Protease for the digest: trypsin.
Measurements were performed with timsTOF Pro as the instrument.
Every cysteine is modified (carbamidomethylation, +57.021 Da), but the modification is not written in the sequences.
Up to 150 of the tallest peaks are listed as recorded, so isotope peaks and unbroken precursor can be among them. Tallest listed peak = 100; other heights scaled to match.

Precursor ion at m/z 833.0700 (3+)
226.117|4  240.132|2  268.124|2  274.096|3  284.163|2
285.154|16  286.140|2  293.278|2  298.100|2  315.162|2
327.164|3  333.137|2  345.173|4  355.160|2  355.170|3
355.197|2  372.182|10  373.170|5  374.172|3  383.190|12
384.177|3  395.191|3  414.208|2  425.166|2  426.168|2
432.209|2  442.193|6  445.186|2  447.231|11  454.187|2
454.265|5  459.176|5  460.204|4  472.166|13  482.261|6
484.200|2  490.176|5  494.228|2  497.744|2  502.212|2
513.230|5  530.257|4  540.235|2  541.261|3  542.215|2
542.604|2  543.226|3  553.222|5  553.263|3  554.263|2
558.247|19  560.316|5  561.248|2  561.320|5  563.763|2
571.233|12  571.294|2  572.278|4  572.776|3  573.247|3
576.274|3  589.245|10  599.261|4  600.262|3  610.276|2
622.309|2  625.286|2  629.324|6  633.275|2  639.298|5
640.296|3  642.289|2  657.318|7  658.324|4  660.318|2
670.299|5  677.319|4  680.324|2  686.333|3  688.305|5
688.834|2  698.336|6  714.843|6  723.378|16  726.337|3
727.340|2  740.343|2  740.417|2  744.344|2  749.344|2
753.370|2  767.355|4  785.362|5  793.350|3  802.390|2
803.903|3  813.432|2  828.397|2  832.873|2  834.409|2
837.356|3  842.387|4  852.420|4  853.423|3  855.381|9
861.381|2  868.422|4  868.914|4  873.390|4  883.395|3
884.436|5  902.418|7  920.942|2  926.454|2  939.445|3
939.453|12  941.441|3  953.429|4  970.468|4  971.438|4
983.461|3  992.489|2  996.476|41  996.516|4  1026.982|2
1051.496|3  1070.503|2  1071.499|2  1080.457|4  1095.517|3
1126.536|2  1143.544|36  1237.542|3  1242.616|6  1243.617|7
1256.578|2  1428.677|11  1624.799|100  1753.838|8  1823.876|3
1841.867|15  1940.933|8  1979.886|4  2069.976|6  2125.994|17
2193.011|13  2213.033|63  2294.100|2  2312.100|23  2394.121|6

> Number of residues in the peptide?
Number of residues: 23.

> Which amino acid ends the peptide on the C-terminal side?
Lysine [K].

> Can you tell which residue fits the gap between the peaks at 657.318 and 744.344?
Difference 87.026, in line with serine (S) (residue mass 87.032).

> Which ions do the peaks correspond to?
y14 1624.80 | y20 2213.03 | y8 996.48 | y9 1143.54 | y21 2312.10 | b6 558.25 | y19 2125.99 | y5 723.38 | b3 285.15 | internal-EPVG 383.19 | y7 939.45 | y12 1428.68 | y3 447.23 | b4 372.18 | b9-H2O 855.38 | y15 1753.84 | b7 657.32 | y10 13C 1243.62 | a7 629.32 | y12^2+ 714.84 | y10 1242.62 | internal-PVGEV 482.26 | internal-VSGE 373.17 | y4 560.32 | b7-H2O 639.30 | y9^2+ 572.28 | b7 13C 658.32 | y6 852.42 | b10-NH3 953.43 | y15-H2O^2+ 868.42 | y17^2+ 970.47 | a6 530.26 | y11-H2O^2+ 677.32 | b9 873.39 | y14-H2O^2+ 803.90 | y9^2+ 13C 572.78 | y11^2+ 686.33 | y6 13C 853.42 | b7-H2O 13C 640.30 | b8-H2O 726.34 | b11-H2O 1051.50 | b6-H2O 540.24 | internal-GEV 286.14 | b8 744.34 | y21-H2O 2294.10 | internal-AVSG 315.16 | b3-NH3 268.12 | y16^2+ 920.94 | b4-NH3 355.16 | b12 1126.54 | b8-H2O 13C 727.34 | y9-NH3^2+ 563.76

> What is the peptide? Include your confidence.
NAVSGEVSEPVGEVFGSEYLYHK 0.99